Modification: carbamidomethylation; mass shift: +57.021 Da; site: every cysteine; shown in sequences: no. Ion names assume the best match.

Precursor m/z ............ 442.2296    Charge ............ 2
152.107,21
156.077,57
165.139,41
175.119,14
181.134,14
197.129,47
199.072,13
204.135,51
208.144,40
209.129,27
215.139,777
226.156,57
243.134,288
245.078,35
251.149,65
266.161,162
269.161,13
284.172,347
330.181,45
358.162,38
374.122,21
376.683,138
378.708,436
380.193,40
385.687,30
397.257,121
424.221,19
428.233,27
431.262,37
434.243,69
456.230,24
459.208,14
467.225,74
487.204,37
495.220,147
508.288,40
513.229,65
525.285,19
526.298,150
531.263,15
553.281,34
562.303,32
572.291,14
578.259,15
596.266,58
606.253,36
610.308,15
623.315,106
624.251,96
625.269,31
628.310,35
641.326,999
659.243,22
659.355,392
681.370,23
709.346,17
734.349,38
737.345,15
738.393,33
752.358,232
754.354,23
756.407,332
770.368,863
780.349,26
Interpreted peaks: {"641.326": "y5", "770.368": "y6", "215.139": "a2", "284.172": "y2", "243.134": "b2", "752.358": "y6-H2O", "266.161": "y2-H2O", "526.298": "y4", "495.220": "internal DELH", "376.683": "y6-H2O^2+", "397.257": "y3", "623.315": "y5-H2O", "251.149": "internal LH", "380.193": "internal ELH", "508.288": "y4-H2O", "358.162": "b3", "487.204": "b4", "245.078": "internal ED", "385.687": "y6^2+", "374.122": "internal EDE", "737.345": "b6", "459.208": "a4"}
Proposed sequence: LEDELHK
Reliability: secure, 99%
Elemental formula: C38H62N10O14 | Calculated mass: 882.4447 Da | Explained intensity: 65% | Bonds covered: 6 of 6 | Protein: Chaperone protein ClpB (clpB, O67588) | Protein's organism: Aquifex aeolicus | Order not fixed by the main ion series: none
Further peaks fit a co-eluting peptide: KPPMGGIGK (2+, m/z 442.75): y2 204.135, b2 226.156, y5 431.262, y6 562.303, y7 659.355, b8 738.393, y8 756.407

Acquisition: Origin (species): Aquifex aeolicus. Sample conditions: strain: VF5; material: cells; medium: SME mineral medium with thiosulfate under H2/CO2; time: late exponential phase; extract: total protein extract (5% SDS), S-Trap digestion. Proteolysis: trypsin. Peptides were fragmented with HCD and the spectra were recorded on Q Exactive.